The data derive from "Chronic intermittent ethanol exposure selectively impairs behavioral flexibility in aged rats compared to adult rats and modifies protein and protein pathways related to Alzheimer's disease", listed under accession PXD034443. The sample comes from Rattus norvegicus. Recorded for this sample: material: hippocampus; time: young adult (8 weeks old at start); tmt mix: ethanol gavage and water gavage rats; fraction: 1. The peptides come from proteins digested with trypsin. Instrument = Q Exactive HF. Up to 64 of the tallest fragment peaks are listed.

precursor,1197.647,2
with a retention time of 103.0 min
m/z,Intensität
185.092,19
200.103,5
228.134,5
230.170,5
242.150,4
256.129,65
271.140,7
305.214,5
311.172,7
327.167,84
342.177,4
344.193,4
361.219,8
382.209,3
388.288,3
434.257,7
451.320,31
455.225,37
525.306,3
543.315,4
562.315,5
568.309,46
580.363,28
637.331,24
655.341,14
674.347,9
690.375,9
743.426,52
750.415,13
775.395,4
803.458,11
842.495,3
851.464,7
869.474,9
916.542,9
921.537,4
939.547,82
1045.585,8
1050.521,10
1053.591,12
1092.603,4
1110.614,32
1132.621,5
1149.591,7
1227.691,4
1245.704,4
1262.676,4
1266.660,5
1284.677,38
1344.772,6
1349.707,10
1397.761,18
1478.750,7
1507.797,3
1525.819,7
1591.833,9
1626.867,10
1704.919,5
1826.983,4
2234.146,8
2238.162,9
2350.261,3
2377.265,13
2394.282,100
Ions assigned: [(361.219, "y_3"), (674.347, "y_6"), (775.395, "y_7"), (1050.521, "y_9"), (1149.591, "y_10"), (1262.676, "y_11"), (1349.707, "y_12"), (1478.750, "y_13"), (1591.833, "y_14"), (1704.919, "y_15"), (434.257, "b_1"), (562.315, "b_2"), (690.375, "b_3"), (803.458, "b_4"), (916.542, "b_5"), (1045.585, "b_6"), (1132.621, "b_7"), (1245.704, "b_8"), (1344.772, "b_9"), (344.193, "y_3-NH3"), (1227.691, "b_8-H2O"), (2394.282, "parent"), (305.214, "tag ion")]
Interpretation: [+304.2071]-EQQLLESLVFQTPTDVSR - high, 90%
Modifications: a TMTpro tag on the N-terminus
Formula: C99[13C]7H173N25[15N]2O35
Monoisotopic mass: 2393.2763 Da
Bond coverage: 12 of 17
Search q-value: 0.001
Protein's organism: Rattus norvegicus
Precursor neutral mass: 2393.279 Da